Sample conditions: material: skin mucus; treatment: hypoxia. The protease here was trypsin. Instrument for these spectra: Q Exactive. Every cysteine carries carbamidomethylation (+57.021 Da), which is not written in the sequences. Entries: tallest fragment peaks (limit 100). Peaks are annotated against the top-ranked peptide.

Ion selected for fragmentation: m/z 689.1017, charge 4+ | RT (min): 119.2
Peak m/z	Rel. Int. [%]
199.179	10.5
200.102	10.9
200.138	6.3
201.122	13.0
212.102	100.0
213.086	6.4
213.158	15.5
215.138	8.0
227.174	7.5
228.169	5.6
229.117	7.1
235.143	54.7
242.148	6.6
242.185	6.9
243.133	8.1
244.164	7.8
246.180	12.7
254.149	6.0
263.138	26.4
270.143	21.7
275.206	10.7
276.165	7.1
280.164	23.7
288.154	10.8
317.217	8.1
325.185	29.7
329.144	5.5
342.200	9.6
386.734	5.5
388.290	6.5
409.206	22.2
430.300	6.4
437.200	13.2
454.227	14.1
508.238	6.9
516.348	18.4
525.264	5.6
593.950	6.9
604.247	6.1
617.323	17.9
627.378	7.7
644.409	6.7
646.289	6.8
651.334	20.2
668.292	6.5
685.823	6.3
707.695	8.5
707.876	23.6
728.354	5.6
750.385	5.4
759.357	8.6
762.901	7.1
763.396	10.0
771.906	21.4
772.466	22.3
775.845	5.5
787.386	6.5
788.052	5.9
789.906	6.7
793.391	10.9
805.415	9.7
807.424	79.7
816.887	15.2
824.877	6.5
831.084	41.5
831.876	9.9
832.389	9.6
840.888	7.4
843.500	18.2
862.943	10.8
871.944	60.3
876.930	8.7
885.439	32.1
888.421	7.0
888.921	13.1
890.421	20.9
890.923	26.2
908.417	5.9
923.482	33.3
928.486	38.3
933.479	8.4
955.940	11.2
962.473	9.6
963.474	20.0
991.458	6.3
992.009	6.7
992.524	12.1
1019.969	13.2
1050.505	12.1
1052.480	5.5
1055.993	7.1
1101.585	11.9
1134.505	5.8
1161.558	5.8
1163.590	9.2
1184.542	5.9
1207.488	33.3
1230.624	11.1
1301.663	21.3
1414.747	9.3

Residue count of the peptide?
A total of 24 residues.

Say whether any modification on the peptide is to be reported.
No, there is none to report.

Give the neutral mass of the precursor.
Mass (neutral) 2752.378 Da, computed as (m/z − 1.00728) × 4.

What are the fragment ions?
235.14 [a2] | 831.08 [y22^3+] | 923.48 [y17^2+] | 885.44 [y23^3+] | 263.14 [b2] | 890.92 [b14^2+ iso1] | 772.47 [y8] | 890.42 [b14^2+] | 516.35 [y5] | 843.50 [y9] | 816.89 [b13^2+] | 1019.97 [b17^2+] | 955.94 [b15^2+] | 793.39 [y21^3+] | 200.10 [int AGA] | 275.21 [y2] | 627.38 [y6-17] | 593.95 [b14^3+] | 644.41 [y6] | 992.01 [y18^2+] | 242.15 [int GAL] | 388.29 [y3] | 991.46 [b16^2+] | 908.42 [b7] | 386.73 [y8^2+]

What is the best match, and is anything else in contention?
VYLEEHHPDRVQEFMAGAQGALKK, 99%

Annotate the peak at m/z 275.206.
m/z 275.206 is assigned as y2, that is, the last 2 residues (KK), charge 1+.